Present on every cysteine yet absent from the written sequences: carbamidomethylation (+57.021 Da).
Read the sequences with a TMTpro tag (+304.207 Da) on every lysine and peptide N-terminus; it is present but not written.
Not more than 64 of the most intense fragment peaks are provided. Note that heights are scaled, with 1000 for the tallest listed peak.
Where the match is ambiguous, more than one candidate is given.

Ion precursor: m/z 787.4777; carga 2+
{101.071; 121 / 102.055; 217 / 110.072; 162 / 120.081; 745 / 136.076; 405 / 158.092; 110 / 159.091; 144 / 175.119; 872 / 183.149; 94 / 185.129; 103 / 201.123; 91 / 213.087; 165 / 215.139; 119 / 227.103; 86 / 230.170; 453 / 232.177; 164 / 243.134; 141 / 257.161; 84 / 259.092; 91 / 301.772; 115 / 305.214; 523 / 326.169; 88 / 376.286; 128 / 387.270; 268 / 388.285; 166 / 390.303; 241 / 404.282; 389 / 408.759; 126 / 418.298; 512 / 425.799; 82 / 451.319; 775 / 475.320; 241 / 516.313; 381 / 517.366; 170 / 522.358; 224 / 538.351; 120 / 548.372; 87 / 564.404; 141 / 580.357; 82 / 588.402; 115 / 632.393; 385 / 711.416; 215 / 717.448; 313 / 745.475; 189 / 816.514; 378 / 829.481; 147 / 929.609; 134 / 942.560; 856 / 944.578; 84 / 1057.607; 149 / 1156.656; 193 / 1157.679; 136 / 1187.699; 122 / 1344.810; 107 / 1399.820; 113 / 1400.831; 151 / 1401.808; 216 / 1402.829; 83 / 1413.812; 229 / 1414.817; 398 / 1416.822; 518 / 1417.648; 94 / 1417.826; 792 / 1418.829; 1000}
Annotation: 175.12 y1, 387.27 y3, 516.31 y4, 829.48 y7, 942.56 y8, 1156.66 y10, 418.30 b1, 517.37 b2, 632.39 b3, 745.48 b4, 816.51 b5, 158.09 y1-NH3, 257.16 y2-NH3, 390.30 a1, 102.06 immonium E, 305.21 cleaved tag
Call: LVDLALEEIVR, 0.99
Modified residues: only the fixed ones; Formula: C65[13C]7H125N15[15N]2O21; Share of listed intensity explained: 34%; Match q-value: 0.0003

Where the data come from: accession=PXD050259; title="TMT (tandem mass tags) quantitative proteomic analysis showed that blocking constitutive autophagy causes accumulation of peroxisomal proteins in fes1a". The sample derives from Arabidopsis thaliana. The sample: material: seedlings; medium: MS solid medium. Protease: trypsin. The peptide ions were fragmented by HCD; the mass spectrometer was Q Exactive HF.